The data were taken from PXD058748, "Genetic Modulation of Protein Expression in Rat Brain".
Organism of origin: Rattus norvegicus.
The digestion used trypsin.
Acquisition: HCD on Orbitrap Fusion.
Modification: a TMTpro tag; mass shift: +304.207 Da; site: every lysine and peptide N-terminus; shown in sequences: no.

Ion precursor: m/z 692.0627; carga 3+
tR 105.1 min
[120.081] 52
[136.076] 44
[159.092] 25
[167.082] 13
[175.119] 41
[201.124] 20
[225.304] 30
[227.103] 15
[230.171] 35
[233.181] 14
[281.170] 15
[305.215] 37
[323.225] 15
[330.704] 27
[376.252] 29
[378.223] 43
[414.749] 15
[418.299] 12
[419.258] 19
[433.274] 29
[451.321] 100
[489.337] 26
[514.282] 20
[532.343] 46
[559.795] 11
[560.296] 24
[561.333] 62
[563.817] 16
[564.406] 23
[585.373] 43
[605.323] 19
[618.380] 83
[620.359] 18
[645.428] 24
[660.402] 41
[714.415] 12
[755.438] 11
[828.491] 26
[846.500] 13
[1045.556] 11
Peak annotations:
ion	m/z
y1+	175.119
whole tag	305.215
b1+	433.274
b2+	561.333
y5+	585.373
b3+	660.402
y6+	714.415
b5-H2O+	828.491
b5+	846.500
Peptide candidates:
1. QQVVSLAAMQEPSLLR (fairly confident)
Monoisotopic mass: 2073.1577 Da; Precursor error: +4.1 ppm; Matched intensity: 26%; Backbone bonds with an ion: 7 of 15; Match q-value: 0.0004; Organism: Rattus norvegicus; Residues whose order the peaks leave open: V4-S5, L6-Q10, P12-L15